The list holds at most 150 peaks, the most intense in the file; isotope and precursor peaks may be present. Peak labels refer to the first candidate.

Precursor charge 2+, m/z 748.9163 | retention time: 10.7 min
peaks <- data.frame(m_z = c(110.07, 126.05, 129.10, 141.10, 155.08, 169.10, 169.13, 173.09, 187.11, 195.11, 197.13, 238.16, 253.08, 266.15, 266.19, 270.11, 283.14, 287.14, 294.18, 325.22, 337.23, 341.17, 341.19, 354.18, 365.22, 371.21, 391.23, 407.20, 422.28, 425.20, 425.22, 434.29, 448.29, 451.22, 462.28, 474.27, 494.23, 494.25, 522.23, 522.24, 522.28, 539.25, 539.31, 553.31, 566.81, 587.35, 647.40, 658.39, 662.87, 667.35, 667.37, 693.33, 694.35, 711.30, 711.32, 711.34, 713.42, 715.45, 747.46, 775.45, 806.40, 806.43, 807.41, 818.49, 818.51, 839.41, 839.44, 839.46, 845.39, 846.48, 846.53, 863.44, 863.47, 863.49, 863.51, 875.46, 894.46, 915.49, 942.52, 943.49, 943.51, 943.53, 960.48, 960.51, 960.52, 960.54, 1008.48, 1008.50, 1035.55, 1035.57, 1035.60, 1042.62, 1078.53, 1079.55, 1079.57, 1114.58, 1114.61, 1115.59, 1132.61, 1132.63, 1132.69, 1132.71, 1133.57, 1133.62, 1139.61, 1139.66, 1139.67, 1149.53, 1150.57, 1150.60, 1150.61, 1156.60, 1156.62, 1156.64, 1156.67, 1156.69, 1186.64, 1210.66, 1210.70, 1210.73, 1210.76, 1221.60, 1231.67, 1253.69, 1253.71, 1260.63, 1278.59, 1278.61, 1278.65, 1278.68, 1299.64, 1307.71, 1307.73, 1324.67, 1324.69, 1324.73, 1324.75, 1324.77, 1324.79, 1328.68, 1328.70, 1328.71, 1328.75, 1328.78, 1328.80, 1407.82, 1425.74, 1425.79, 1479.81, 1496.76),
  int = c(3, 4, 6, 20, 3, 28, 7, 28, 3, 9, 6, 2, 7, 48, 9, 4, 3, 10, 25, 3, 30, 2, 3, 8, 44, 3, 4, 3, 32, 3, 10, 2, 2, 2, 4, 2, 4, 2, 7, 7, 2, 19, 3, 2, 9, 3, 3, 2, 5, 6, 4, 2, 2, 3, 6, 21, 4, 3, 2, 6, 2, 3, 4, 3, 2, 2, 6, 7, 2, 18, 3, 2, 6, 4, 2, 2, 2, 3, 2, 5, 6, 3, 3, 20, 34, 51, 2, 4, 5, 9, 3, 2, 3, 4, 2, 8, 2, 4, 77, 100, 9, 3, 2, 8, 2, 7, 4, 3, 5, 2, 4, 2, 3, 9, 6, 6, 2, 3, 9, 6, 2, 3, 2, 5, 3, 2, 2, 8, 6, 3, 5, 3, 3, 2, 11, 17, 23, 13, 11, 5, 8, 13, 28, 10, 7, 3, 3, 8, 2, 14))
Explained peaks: 141.10 (a2), 169.10 (b2), 173.09 (y2), 238.16 (a3), 266.15 (b3), 270.11 (y3-NH3), 283.14 (int. ANP), 287.14 (y3), 294.18 (int. PPV), 337.23 (a4), 354.18 (int. AANP), 365.22 (b4), 391.23 (int. PPVP), 422.28 (int. PPVK), 425.22 (int. PGAGAA), 462.28 (b5), 566.81 (y13++), 587.35 (int. PPVPPV), 658.39 (b7), 662.87 (b15++), 711.34 (y9), 839.44 (y10), 1035.55 (y12), 1132.61 (y13), 1139.66 (b13), 1210.70 (b14), 1231.67 (y14), 1307.71 (b15-NH3), 1324.73 (b15), 1328.75 (y15), 1425.79 (y16)
Candidate: APPVPPVKPGAGAANPG
Match confidence: very high
Not ruled out: -
PTMs: none | Formula: C68H109N19O19 | Theoretical neutral mass: 1495.8147 Da | Bond coverage: 10 of 16 | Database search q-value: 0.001 | Protein match: Disintegrin and metalloproteinase domain-containing protein 8 (ADAM8, P78325) | Location: 780-796 | Precursor neutral mass: 1495.818 Da

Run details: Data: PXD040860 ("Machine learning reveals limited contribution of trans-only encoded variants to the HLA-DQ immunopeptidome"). The biological material was derived from Homo sapiens. Conditions of this sample: run type: fraction series; strain: IHW09090; material: HLA-homozygous B lymphoblastoid cells; medium: RPMI with 15% fetal bovine serum and sodium pyruvate; extract: HLA-DQ-bound peptides (SPVL3 antibody affinity eluate); fraction: RP-HPLC fraction 17. Protease: none. The instrument was TripleTOF 5600.